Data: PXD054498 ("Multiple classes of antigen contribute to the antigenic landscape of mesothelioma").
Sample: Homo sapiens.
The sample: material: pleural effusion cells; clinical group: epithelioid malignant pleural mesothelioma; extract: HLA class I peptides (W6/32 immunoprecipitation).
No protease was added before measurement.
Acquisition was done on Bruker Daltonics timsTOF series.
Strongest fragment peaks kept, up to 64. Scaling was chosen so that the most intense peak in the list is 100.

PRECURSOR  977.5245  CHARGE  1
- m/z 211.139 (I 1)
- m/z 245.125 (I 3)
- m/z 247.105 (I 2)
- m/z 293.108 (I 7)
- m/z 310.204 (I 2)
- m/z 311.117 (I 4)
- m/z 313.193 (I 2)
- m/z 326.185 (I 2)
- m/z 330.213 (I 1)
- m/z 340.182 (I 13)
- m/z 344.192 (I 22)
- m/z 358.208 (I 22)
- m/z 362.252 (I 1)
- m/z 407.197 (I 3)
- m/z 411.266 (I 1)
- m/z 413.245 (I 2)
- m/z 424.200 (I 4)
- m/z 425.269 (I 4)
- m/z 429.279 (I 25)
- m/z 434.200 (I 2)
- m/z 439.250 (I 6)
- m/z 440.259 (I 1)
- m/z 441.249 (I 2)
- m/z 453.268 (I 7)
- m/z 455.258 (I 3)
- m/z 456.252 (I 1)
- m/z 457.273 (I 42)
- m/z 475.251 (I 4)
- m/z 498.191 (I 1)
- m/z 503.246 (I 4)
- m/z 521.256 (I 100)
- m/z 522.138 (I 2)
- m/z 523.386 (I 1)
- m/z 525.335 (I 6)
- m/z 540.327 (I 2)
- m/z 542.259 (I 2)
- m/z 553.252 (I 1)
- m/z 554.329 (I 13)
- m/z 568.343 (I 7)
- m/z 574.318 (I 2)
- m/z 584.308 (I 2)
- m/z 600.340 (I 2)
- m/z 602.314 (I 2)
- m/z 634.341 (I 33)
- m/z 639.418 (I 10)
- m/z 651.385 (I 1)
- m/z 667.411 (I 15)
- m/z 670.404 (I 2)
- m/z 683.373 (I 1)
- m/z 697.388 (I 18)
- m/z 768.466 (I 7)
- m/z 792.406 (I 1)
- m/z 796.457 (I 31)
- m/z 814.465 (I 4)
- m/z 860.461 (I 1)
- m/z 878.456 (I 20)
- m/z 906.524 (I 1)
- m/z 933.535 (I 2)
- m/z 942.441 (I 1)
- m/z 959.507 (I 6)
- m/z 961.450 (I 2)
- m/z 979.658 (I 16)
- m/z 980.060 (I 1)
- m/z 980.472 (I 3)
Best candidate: VPFLPLEY
Match confidence: 99%
Modifications: none
Elemental formula: C50H72N8O12
Precursor error: -10.0 ppm
Intensity explained: 82%
Bond coverage: 6 of 7
From protein: Torsin-1A (TOR1A, O14656)
Protein positions: 267-274
Species: Homo sapiens
Observed mass: 976.517 Da
Residues whose order the peaks leave open: P2-F3
Assignments:
y2	311.117
y3	424.200
y4	521.256
y5	634.341
y7	878.456
b3	344.192
b4	457.273
b5	554.329
b6	667.411
b7	796.457
y2-H2O	293.108
y4-H2O	503.246
y7-H2O	860.461
a4	429.279
a6	639.418
a7	768.466
p-H2O	959.507
internal LP	211.139
internal PF	245.125
internal PLE	340.182
internal PFL	358.208
internal LPLE	453.268
internal PFLP	455.258
internal PFLPL	568.343
internal PFLPLE	697.388